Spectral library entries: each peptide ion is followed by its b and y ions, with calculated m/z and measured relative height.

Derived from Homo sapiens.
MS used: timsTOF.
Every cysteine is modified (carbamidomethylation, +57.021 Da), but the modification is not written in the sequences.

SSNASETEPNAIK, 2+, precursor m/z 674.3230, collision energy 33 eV
[1201.533,28] <b12>
[1173.575,54] <y11>
[1059.532,81] <y10>
[988.495,69] <y9>
[903.369,21] <b9>
[901.463,56] <y8>
[806.316,43] <b8>
[772.420,78] <y7>
[677.274,46] <b7>
[671.372,66] <y6>
[576.226,26] <b6>
[542.330,91] <y5>
[447.183,37] <b5>
[360.151,100] <b4>
[289.114,69] <b3>
[260.197,76] <y2>

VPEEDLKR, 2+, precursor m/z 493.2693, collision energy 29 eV
[886.463,51] <y7>
[811.420,2] <b7>
[789.410,100] <y6>
[683.325,4] <b6>
[660.367,43] <y5>
[570.241,4] <b5>
[531.325,18] <y4>
[455.214,3] <b4>
[416.298,22] <y3>
[326.171,5] <b3>
[303.214,5] <y2>

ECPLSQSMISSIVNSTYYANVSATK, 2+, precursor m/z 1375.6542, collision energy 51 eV
[1333.613,23] <b12>
[1204.584,71] <y11>
[1046.464,36] <b9>
[1016.505,39] <y9>
[933.380,70] <b8>
[853.441,100] <y8>
[715.308,41] <b6>
[690.378,67] <y7>
[619.341,88] <y6>
[587.249,100] <b5>
[500.217,49] <b4>
[406.230,69] <y4>
[319.198,81] <y3>